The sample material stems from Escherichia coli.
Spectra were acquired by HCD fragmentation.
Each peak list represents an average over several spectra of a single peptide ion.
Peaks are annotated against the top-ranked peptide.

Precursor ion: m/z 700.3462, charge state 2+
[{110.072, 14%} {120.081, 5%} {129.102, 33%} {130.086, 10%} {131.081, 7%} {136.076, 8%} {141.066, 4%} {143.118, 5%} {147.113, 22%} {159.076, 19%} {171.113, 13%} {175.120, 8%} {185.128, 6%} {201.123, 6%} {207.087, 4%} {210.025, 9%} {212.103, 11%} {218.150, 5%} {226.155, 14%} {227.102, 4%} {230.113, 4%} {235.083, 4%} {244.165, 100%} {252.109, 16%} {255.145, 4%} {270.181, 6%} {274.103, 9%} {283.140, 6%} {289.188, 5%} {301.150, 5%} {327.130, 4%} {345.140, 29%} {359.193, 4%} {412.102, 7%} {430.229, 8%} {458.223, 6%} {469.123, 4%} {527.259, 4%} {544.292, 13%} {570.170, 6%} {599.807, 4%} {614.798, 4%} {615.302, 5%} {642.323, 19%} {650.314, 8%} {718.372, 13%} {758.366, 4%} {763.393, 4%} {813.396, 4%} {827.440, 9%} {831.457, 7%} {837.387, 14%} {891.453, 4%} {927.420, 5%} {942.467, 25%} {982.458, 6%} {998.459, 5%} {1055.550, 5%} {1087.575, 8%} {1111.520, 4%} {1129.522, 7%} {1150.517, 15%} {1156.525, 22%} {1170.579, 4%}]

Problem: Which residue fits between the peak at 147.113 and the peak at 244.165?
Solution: With a residue mass of 97.053, proline (P) matches the gap of 97.052.

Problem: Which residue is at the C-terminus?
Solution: Lysine (K).

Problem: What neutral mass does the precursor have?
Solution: 1398.678 Da; that is (m/z − 1.00728) times 2.

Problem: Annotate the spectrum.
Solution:
147.113: y1 +K
244.165: y2 +P
359.193: y3 +D
642.323: y5 +PW
827.440: y7 +GK
942.467: y8 +N[+0.9840]
1055.550: y9 +I
1170.579: y10 +D
159.076: b2 +AS
230.113: b3 +A
345.140: b4 +D
458.223: b5 +I
758.366: b8 +N[+0.9840]GK
1156.525: b11 +PWD
129.102: y1-H2O
130.086: y1-NH3
226.155: y2-H2O
527.259: y4-H2O
141.066: b2-H2O
212.103: b3-H2O
327.130: b4-H2O
131.081: a2
430.229: a5
274.103: internal SAD
301.150: internal N[+0.9840]GK

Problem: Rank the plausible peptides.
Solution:
  ASADIN[+0.9840]GKPWDPK | confident, 99%

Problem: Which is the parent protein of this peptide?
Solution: Formate dehydrogenase, nitrate-inducible, major subunit (fdnG, P24183), residues 782 to 794.

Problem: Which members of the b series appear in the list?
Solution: b2, b3, b4, b5, b8 and b11.

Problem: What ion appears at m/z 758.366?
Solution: The ion b8 gives the peak at m/z 758.366; it corresponds to the first 8 residues (ASADINGK), charge 1+.

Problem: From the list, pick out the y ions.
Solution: y1, y2, y3, y5, y7, y8, y9 and y10.